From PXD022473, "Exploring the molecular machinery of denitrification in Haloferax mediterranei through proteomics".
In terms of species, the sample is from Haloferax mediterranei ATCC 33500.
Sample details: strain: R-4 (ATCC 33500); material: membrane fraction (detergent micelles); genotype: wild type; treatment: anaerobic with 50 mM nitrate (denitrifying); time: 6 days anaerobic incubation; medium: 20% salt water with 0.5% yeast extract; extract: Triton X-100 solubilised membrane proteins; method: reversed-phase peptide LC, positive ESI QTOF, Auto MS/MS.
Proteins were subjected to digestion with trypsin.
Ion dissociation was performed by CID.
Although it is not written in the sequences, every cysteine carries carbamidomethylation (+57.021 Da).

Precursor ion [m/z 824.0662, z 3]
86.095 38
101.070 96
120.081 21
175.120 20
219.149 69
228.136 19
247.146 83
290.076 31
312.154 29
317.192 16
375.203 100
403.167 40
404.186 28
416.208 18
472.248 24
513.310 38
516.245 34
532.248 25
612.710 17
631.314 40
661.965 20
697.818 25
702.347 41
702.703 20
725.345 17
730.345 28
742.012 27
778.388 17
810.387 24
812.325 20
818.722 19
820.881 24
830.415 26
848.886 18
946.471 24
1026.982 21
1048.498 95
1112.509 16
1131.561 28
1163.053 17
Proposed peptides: {"FVQPMK[+43.0058]DHDLGSELQAVQNDR": 0.80, "another sequence or form": 0.20}
Precursor neutral mass: 2469.177 Da
Explained peaks:
* 375.203 = b3
* 101.070 = imm. Q
* 1048.498 = y18^2
* 247.146 = b2
* 219.149 = a2
* 702.347 = y6
* 631.314 = y5
* 86.095 = imm. L/I
* 404.186 = y3
* 742.012 = y19^3
* 830.415 = y7
* 532.248 = y4
* 820.881 = b14^2
* 472.248 = b4
* 120.081 = imm. F
* 175.120 = y1
* 228.136 = int. VQ
* 848.886 = y15^2
* 1112.509 = y19^2